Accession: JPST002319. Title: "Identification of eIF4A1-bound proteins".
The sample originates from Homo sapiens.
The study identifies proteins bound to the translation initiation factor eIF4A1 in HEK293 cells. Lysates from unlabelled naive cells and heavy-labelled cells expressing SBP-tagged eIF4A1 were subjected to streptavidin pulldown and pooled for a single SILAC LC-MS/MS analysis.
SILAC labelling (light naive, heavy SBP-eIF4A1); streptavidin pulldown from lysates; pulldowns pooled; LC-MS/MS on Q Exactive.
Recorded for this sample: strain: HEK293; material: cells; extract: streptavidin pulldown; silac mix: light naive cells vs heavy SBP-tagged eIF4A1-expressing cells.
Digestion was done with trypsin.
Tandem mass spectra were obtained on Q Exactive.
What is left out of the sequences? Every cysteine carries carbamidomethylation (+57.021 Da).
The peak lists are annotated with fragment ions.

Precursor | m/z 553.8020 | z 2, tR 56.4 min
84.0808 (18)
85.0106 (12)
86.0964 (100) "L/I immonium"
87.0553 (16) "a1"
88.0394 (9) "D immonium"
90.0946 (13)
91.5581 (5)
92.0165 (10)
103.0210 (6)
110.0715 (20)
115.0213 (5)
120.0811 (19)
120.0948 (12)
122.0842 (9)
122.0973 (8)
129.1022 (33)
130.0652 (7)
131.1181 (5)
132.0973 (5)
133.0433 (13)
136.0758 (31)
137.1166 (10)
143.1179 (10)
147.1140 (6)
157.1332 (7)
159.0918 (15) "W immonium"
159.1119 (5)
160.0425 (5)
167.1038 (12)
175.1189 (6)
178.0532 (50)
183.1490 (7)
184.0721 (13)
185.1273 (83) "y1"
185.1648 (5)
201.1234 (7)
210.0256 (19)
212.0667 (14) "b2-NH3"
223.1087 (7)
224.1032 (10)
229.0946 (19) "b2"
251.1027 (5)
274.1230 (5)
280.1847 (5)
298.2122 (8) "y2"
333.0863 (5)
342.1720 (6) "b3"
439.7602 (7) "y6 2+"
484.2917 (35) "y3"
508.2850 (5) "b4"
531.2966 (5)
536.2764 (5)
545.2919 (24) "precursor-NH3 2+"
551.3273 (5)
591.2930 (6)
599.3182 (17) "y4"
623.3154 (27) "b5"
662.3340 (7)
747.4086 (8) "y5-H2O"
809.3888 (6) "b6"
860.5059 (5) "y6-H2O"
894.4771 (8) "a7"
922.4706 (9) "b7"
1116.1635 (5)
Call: NNLR(+10.01)DWLR(+10.01) (firm)
Modifications: a heavy SILAC label on R4 and a heavy SILAC label on R8
Precursor error: -0.1 ppm
Explained intensity: 48%
Cleavages seen: 6 of 7
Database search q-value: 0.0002
Observed mass: 1105.589 Da
Residues the ladder does not order: none